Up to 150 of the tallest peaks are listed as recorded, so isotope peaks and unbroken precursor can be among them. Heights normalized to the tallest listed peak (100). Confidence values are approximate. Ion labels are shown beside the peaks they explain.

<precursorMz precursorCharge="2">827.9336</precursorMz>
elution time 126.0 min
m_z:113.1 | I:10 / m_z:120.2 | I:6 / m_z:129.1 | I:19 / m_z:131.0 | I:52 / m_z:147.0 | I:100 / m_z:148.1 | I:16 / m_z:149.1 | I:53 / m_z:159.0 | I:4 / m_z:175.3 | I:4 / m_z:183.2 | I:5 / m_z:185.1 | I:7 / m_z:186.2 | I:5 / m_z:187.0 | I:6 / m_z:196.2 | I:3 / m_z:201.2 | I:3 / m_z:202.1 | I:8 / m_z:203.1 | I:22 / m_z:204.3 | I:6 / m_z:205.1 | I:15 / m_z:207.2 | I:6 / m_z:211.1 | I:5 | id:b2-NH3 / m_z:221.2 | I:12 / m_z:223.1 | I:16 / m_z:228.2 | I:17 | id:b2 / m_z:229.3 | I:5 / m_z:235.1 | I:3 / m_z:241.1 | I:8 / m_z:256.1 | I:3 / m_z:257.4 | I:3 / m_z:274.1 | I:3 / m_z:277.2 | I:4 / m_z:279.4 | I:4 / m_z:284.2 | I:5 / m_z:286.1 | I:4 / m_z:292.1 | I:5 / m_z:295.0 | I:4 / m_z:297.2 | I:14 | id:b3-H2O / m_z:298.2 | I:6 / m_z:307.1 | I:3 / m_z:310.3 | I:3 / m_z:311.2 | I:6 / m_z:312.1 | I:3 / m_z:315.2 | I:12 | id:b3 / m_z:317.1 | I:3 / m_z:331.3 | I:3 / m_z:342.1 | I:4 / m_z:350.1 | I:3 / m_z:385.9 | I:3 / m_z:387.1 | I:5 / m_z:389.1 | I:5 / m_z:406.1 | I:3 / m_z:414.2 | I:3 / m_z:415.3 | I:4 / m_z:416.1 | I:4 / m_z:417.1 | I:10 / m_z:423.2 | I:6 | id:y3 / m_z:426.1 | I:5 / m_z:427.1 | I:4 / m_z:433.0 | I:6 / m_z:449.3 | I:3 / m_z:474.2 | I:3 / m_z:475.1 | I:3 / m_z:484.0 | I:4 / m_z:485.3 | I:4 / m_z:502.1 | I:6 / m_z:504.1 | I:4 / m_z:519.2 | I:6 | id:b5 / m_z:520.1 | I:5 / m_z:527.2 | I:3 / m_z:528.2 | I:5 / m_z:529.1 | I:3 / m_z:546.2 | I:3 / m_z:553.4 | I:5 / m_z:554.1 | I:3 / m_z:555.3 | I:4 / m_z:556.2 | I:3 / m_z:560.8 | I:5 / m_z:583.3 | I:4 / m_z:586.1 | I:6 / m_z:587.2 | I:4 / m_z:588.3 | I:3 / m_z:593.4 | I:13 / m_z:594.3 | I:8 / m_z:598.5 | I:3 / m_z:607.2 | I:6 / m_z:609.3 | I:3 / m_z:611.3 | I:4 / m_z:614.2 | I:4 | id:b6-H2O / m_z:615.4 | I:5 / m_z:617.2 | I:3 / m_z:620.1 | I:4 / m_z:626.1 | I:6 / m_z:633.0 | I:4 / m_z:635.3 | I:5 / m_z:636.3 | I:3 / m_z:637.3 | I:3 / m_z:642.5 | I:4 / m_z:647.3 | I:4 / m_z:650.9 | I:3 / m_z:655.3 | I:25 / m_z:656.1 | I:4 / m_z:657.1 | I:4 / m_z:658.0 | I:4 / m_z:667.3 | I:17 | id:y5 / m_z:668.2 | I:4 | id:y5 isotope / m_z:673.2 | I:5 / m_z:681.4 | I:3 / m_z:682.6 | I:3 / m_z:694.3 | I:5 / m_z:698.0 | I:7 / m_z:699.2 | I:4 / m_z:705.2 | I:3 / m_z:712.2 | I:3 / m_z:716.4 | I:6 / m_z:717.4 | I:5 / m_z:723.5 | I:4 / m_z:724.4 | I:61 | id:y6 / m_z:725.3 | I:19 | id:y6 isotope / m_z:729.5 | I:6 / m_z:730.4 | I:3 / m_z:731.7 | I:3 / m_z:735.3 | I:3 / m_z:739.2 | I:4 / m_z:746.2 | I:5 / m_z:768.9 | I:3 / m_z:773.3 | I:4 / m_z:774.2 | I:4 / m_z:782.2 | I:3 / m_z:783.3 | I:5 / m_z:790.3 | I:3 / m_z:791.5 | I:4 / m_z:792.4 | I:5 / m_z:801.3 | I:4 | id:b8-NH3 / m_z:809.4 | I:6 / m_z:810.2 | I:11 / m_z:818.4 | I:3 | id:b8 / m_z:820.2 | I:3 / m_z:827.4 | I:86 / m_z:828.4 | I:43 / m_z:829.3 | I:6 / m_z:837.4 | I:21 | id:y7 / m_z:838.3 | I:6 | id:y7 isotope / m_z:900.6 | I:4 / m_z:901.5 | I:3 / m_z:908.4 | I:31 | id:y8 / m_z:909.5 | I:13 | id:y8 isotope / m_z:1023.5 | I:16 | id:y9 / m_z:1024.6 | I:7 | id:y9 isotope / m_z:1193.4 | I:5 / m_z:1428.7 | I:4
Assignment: LNSFGLDAIGPFFTR
Est. probability: 0.99
Close rivals: nothing close
Chemical formula: C78H115N19O21; Matched intensity: 21%; Bonds covered: 9 of 14; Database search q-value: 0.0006

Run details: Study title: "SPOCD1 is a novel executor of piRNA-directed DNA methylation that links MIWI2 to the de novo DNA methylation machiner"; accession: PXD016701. Biological source: Mus musculus. The study asks how the piRNA-guided protein MIWI2 directs de novo DNA methylation of young transposable elements in male foetal germ cells. Anti-HA affinity purifications from foetal testes of mice carrying HA-tagged SPOCD1 were compared with the same purification from wild-type testes to find SPOCD1-associated proteins, with lysates treated with benzonase. Sample conditions: material: foetal testis; time: embryonic day 16.5; genotype: wild type; treatment: benzonase; extract: anti-HA immunoprecipitation. The digest was prepared with trypsin. Peptides were fragmented with HCD and the spectra were recorded on Orbitrap Fusion Lumos. The fragment scans are low resolution (about ±0.5 m/z).